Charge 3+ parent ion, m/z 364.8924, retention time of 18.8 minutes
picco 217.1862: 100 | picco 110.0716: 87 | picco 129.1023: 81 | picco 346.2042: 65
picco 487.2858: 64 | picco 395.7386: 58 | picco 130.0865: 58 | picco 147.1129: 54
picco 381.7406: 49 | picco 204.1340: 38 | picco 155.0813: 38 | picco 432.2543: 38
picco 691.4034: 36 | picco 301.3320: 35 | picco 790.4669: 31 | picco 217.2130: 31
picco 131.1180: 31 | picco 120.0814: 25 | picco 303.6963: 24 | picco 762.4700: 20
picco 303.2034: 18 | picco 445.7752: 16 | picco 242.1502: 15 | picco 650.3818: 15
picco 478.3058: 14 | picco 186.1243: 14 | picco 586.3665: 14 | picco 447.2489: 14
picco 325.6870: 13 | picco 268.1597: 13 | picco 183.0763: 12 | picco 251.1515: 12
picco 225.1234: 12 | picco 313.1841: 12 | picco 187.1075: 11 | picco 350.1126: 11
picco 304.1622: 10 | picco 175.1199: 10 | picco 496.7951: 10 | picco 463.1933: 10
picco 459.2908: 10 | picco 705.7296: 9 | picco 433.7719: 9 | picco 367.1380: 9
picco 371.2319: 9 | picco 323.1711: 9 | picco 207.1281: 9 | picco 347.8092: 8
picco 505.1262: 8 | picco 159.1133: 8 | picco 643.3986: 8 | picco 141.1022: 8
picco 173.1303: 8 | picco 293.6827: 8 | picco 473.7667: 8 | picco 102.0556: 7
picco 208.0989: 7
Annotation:
y1 +K 147.1129
y2 +G 204.1340
y3 +V 303.2034
y5 +GV 459.2908
y9^2+ 478.3058
b2 +HL 251.1515
b4^2+ +RQ 268.1597
b6 +VG 691.4034
b6^2+ 346.2042
b7 +V 790.4669
b7^2+ 395.7386
y1-H2O 129.1023
y1-NH3 130.0865
y2-H2O 186.1243
y2-NH3 187.1075
a7 762.4700
immonium H 110.0716
Rank 1: HLRQVGVVGK (0.99)
Molecular formula: C48H85N17O12
Calculated monoisotopic mass: 1091.6564 Da
Precursor error: -0.9 ppm
Explained intensity: 46%
Protein match: Cytoplasmic aconitate hydratase (Aco1, P28271)
Residues: 267-276
Taxon: Mus musculus
Neutral mass: 1091.655 Da
Stretches of unproven order: R3-Q4

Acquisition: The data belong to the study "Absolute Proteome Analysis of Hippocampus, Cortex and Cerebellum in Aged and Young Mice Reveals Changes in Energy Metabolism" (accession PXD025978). The sample is from Mus musculus. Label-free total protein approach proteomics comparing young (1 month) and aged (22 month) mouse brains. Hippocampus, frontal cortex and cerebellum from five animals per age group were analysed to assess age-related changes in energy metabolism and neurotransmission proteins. Sample conditions: strain: C57BL/10J; extract: SDS lysate, MED FASP LysC and trypsin digest. The proteins were cleaved with trypsin. Precursors were fragmented using HCD; instrument: Q Exactive HF.